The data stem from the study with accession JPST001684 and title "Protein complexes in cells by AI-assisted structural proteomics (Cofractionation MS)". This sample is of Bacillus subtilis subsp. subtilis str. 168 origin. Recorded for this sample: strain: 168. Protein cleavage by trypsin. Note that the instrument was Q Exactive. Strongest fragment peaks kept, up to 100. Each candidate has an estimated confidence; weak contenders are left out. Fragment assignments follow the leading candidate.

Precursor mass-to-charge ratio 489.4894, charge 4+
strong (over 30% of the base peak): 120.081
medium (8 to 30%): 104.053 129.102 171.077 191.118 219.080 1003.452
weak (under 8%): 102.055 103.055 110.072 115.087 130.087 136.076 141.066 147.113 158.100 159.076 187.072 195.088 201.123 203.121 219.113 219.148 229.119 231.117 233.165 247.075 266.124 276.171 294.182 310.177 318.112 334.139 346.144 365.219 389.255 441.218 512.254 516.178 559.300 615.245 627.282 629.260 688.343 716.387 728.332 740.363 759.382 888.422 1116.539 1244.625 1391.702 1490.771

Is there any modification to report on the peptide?
No, none.

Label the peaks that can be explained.
147.113 [y(1)], 294.182 [y(2)], 365.219 [y(3)], 559.300 [y(5)], 688.343 [y(6)], 759.382 [y(7)], 888.422 [y(8)], 1003.452 [y(9)], 1116.539 [y(10)], 1244.625 [y(11)], 1391.702 [y(12)], 1490.771 [y(13)], 219.113 [b(2)], 334.139 [b(3)], 129.102 [y(1)-H2O], 130.087 [y(1)-NH3], 276.171 [y(2)-H2O], 191.118 [a(2)], 159.076 [AD-CO internal], 187.072 [AD internal], 195.088 [GH internal], 201.123 [ID-CO internal], 203.121 [MV-CO internal], 219.080 [DM-CO internal], 229.119 [ID internal], 231.117 [MV internal], 247.075 [DM internal], 266.124 [GHA internal], 318.112 [ADM internal], 346.144 [DMV internal], 389.255 [FKI internal], 102.055 [immonium E], 104.053 [immonium M], 110.072 [immonium H], 120.081 [immonium F]

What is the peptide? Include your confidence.
- FADMVFKIDEAEGHAFK | almost certain

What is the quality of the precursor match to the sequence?
m/z calculated: 489.4896. Resulting error: -0.5 ppm.

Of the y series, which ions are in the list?
y1, y2, y3, y5, y6, y7, y8, y9, y10, y11, y12 and y13.

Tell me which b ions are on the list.
b2 and b3.

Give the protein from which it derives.
tRNA uridine(34) hydroxylase (trhO, O31457), residues 70 to 86.